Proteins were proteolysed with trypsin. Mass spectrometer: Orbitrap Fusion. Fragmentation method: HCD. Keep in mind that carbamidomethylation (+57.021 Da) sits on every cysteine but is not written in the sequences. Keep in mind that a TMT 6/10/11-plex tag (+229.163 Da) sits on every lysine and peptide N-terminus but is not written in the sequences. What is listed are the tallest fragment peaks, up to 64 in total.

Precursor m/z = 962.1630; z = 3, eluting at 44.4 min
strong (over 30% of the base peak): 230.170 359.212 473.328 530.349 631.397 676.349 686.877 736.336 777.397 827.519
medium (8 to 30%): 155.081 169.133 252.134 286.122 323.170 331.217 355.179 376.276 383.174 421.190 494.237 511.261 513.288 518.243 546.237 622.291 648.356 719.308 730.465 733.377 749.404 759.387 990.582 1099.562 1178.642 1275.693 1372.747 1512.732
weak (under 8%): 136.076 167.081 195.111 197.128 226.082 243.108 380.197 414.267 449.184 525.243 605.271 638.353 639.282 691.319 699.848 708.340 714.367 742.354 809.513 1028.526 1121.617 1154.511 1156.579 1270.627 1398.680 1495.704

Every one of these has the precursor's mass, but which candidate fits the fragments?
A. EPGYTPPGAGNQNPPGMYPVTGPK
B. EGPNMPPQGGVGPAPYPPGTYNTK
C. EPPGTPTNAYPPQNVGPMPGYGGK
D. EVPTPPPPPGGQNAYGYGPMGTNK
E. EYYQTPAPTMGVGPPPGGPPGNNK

Pick A, EPGYTPPGAGNQNPPGMYPVTGPK. Matched b and y ion counts: 24 for A, 3 for B, 2 for C, 2 for D and 2 for E.

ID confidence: firm, 99%
Peak identities: 136.08 imm(Y), 155.08 internal PG, 169.13 internal PV-CO, 195.11 internal PP, 197.13 internal PV, 230.17 tag ion, 243.11 internal NQ, 252.13 internal PPG, 286.12 internal PGM, 323.17 internal PPGA, 331.22 a1, 359.21 b1, 376.28 y1, 383.17 internal PPGM, 414.27 y6^2+, 449.18 internal PGMY, 473.33 y2, 494.24 internal PPGAGN, 513.29 b3, 525.24 internal PGAGNQ, 530.35 y3, 546.24 internal PPGMY, 631.40 y4, 638.35 y10^2+, 648.36 a4, 676.35 b4, 686.88 y11^2+, 730.47 y5, 749.40 a5, 759.39 b5-H2O, 777.40 b5, 809.51 y6-H2O, 827.52 y6, 990.58 y7, 1028.53 b8, 1099.56 b9, 1121.62 y8, 1156.58 b10, 1178.64 y9, 1270.63 b11, 1275.69 y10, 1372.75 y11, 1398.68 b12, 1495.70 b13-NH3, 1512.73 b13